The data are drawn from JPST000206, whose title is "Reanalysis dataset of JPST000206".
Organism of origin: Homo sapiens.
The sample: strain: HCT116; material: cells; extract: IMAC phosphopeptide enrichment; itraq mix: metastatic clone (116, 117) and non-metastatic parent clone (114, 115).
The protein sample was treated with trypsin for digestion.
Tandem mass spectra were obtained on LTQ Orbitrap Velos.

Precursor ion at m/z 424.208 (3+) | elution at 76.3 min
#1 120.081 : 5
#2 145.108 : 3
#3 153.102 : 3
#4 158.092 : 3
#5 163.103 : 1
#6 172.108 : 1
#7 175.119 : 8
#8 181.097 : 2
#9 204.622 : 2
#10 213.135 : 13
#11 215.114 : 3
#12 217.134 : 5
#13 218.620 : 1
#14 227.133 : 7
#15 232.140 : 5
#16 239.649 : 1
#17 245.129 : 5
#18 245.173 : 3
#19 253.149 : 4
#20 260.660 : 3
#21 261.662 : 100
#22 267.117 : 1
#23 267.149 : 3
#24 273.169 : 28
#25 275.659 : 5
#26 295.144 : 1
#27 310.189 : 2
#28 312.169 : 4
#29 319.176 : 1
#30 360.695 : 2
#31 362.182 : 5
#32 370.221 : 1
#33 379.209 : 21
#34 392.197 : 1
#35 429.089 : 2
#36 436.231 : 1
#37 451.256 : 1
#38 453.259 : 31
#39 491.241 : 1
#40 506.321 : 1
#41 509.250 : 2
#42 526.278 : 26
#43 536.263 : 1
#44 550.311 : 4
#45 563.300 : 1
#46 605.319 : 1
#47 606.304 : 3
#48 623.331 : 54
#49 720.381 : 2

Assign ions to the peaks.
imm. F at 120.081 | whole tag at 145.108 | y1-NH3 at 158.092 | y1 at 175.119 | y2-NH3 at 215.114 | int PF-CO at 217.134 | y2 at 232.140 | int PF at 245.129 | a1 at 245.173 | int FF-CO at 267.149 | b1 at 273.169 | int FF at 295.144 | y5++ at 312.169 | y6++ at 360.695 | y3-NH3 at 362.182 | b2 at 370.221 | y3 at 379.209 | int PFF at 392.197 | b3-H3PO4 at 453.259 | y4-NH3 at 509.250 | y4 at 526.278 | b4-H3PO4 at 550.311 | y5-NH3 at 606.304 | y5 at 623.331 | y6 at 720.381

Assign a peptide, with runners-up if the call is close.
(+144.10)-QPT(+79.97)PPFFGR, 0.99

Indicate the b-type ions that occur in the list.
b1 and b2.

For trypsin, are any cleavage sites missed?
None.